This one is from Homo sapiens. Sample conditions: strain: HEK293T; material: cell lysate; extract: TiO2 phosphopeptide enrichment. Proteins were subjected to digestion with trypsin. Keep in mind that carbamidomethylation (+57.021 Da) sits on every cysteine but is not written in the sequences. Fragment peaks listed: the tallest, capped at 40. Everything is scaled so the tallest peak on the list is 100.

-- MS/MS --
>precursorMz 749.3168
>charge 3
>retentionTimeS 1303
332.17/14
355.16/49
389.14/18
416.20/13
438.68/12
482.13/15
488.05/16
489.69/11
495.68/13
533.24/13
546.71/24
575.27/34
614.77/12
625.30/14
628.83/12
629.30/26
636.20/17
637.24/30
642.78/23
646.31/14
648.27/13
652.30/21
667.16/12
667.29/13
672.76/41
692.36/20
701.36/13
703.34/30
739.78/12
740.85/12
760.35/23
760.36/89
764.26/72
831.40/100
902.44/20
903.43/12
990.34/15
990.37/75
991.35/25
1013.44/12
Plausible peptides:
#1 GPGAS[Phospho]GEQPEPGEAAAGGAAEEAR - 90%
Theoretical neutral mass: 2244.9284 Da | Precursor mass error: +0.1 ppm | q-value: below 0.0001 | Taxon: Homo sapiens | Observed mass: 2244.929 Da
Annotation:
ion	m/z
y5	575.27
y6	646.31
y7	703.34
y8	760.36
y9	831.40
y9++	416.20
y10	902.44
b7	636.20
b8	764.26
b10	990.37
y6-NH3	629.30
int(EQP)	355.16